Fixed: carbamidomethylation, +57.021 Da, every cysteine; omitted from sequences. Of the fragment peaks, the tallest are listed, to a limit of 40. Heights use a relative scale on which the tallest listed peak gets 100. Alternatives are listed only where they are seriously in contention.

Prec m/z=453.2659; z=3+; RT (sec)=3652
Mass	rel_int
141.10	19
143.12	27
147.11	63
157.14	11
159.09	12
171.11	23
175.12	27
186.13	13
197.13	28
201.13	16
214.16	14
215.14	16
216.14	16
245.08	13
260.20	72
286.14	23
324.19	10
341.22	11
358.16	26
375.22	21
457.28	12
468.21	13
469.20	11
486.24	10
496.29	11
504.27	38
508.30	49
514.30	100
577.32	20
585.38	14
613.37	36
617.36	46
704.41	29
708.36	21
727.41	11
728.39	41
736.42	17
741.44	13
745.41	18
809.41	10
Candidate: KALSGGVQIEDLK - 99%
Formula: C59H104N16O20
Precursor mass error: +10.7 ppm
Share of listed intensity explained: 57%
Bonds covered: 8 of 12
Precursor neutral mass: 1356.776 Da
Residues the ladder does not order: K1-G5
Marked peaks: y1 147.11, int. LS 201.13, int. ED 245.08, y2 260.20, int. VQI 341.22, int. IED 358.16, y3 375.22, b5 457.28, b6-H2O 496.29, y4 504.27, b6 514.30, a7 585.38, b7 613.37, y5 617.36, y6-H2O 727.41, y6-NH3 728.39, b8 741.44, y6 745.41

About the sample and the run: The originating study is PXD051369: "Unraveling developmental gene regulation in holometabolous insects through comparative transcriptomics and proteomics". Origin (species): Bombyx mori. Experimental condition: material: whole animal; time: egg, freshly laid (white); stage: egg. Protease: trypsin. Spectra from Orbitrap Exploris 480, fragmentation method HCD.